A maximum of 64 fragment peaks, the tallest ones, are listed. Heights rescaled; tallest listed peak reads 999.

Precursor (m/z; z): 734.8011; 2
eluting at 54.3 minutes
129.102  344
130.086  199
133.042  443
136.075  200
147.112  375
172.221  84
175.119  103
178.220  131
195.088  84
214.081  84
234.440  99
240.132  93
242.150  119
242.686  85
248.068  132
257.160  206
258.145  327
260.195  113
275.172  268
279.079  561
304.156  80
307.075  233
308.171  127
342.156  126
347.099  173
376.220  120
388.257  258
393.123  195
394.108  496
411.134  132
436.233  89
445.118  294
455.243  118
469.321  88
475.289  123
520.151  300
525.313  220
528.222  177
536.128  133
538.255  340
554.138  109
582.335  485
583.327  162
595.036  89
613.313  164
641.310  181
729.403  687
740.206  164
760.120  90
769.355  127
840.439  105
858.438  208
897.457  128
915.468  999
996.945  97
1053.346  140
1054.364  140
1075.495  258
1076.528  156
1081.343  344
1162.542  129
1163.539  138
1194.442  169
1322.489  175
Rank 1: C[+39.9949]YSC[+57.0215]GEFGHIQK (prob. 0.75)
Neutral mass: 1467.588 Da
Annotation: 129.10 (y1-H2O), 130.09 (y1-NH3), 133.04 (C(cam) immonium), 136.08 (Y immonium), 147.11 (y1), 195.09 (internal GH), 242.15 (internal IQ), 248.07 (internal SC[+57.0215]), 257.16 (y2-H2O), 258.15 (y2-NH3), 275.17 (y2), 279.08 (a2), 307.08 (b2), 308.17 (internal GHI), 342.16 (internal FGH), 347.10 (internal C[+57.0215]GE), 388.26 (y3), 393.12 (internal YSC[+57.0215]-H2O), 394.11 (b3), 411.13 (internal YSC[+57.0215]), 436.23 (internal GHIQ), 455.24 (internal FGHI), 525.31 (y4), 536.13 (b4-H2O), 538.26 (y9++), 554.14 (b4), 582.34 (y5), 729.40 (y6), 740.21 (b6), 840.44 (y7-H2O), 858.44 (y7), 897.46 (y8-H2O), 915.47 (y8), 1075.50 (y9), 1081.34 (b9), 1162.54 (y10), 1163.54 (y10 13C), 1194.44 (b10), 1322.49 (b11)

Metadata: The sample was prepared from Homo sapiens. Sample details: material: retinal pigment epithelium, organelle-enriched fraction; clinical group: no AMD (Minnesota Grading System stage 1). Digestion of the proteins employed trypsin. Tandem mass spectra were obtained on Orbitrap Fusion Lumos.